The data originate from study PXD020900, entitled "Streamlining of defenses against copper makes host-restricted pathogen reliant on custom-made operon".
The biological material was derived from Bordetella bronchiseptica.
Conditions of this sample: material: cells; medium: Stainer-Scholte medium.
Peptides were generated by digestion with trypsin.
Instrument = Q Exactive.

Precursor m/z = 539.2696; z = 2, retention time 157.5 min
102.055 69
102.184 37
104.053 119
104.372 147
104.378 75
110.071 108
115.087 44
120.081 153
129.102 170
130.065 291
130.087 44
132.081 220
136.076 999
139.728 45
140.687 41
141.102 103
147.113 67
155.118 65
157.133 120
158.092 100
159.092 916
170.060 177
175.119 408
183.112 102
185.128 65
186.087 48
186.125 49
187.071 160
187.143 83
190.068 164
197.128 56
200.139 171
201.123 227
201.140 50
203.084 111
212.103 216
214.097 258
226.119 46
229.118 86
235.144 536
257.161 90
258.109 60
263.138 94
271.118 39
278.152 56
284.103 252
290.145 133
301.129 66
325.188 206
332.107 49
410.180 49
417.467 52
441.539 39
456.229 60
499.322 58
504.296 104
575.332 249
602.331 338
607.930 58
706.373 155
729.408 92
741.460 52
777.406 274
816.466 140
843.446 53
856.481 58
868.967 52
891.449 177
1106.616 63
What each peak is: y1 +R 175.119, y4 +MVV 504.296, y5 +A 575.332, y6 +M 706.373, y7 +A 777.406, y8 +N 891.449, b2 +WN 301.129, y1-NH3 158.092, y2-NH3 257.161, b2-NH3 284.103, immonium M 104.053, immonium W 159.092
Peptide: WNAMAMVVR
Match confidence: 99%
Alternatives: none close
PTMs: none
Precursor error: -1.2 ppm
Explained intensity: 29%
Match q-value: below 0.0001
Source protein: Pyruvate dehydrogenase E1 component (aceE, A0ABR4RFW5)